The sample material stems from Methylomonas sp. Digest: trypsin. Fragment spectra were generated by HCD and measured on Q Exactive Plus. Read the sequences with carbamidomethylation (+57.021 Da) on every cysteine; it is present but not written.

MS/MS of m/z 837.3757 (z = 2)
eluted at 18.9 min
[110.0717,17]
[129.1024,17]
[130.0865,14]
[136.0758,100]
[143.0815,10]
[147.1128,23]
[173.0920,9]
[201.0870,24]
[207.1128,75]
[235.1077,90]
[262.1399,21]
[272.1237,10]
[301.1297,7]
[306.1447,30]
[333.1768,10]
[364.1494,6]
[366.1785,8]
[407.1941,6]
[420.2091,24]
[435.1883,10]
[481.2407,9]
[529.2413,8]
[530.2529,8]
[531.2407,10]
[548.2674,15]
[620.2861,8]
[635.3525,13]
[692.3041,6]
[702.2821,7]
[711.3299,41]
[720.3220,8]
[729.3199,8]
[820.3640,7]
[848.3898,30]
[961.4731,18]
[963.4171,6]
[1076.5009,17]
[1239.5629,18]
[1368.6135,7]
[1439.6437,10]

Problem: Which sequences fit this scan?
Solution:
- YAAEYDLHYQSADK - confident, 99%

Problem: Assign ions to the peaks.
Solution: 136.0758 [Y immonium]; 235.1077 [b2]; 207.1128 [a2]; 711.3299 [y6]; 306.1447 [b3]; 848.3898 [y7]; 201.0870 [int(AE)]; 420.2091 [y4]; 147.1128 [y1]; 262.1399 [y2]; 961.4731 [y8]; 1239.5629 [y10]; 1076.5009 [y9]; 129.1024 [y1-H2O]; 110.0717 [H immonium]; 548.2674 [y5]; 130.0865 [y1-NH3]; 531.2407 [y5-NH3]; 143.0815 [int(AA)]; 1439.6437 [y12]; 333.1768 [y3]; 435.1883 [b4]; 272.1237 [int(AAE)]; 173.0920 [int(AE-CO)]; 481.2407 [y8++]; 529.2413 [int(YDLH)]; 366.1785 [int(DLH)]; 720.3220 [y12++]; 530.2529 [y5-H2O]; 620.2861 [y10++]; 301.1297 [int(HY)]; 1368.6135 [y11]; 407.1941 [a4]; 963.4171 [b8]; 364.1494 [int(AEY)]

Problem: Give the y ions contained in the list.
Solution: y1, y2, y3, y4, y5, y6, y7, y8, y9, y10, y11 and y12.